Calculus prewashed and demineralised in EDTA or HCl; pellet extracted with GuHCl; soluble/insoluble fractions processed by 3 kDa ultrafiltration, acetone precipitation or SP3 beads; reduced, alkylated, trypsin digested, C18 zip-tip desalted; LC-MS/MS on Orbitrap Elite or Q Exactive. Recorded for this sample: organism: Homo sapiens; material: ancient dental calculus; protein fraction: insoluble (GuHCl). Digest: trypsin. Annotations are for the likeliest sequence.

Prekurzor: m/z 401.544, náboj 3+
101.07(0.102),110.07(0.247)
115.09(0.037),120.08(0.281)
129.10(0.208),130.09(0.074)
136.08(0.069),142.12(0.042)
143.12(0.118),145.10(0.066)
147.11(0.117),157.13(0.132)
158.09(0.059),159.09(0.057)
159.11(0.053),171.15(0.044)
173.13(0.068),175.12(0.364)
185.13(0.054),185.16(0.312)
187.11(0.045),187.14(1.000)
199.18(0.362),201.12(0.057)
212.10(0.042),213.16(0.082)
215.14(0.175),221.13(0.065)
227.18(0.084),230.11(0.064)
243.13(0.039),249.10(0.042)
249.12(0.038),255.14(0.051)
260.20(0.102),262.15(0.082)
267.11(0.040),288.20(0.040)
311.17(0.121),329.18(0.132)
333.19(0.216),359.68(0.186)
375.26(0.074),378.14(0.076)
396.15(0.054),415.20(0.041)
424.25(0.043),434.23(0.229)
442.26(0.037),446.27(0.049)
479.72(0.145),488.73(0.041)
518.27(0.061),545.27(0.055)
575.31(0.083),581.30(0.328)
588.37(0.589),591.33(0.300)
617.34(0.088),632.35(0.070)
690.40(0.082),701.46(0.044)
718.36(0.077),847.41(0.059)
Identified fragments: 175.12 y1; 262.15 y2; 333.19 y3; 434.23 y4; 581.30 y5; 718.36 y6; 359.68 y6^2; 847.41 y7; 488.73 y8^2; 545.27 y9^2; 227.18 b2; 158.09 y1-17; 415.20 y7-18^2; 479.72 y8-18^2; 199.18 a2; 378.14 EEH-18 internal; 396.15 EEH internal; 110.07 immonium H; 120.08 immonium F
Ranking:
- LIEEHFTASR (0.99)
Modified residues: none
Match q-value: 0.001
Measured neutral mass: 1201.610 Da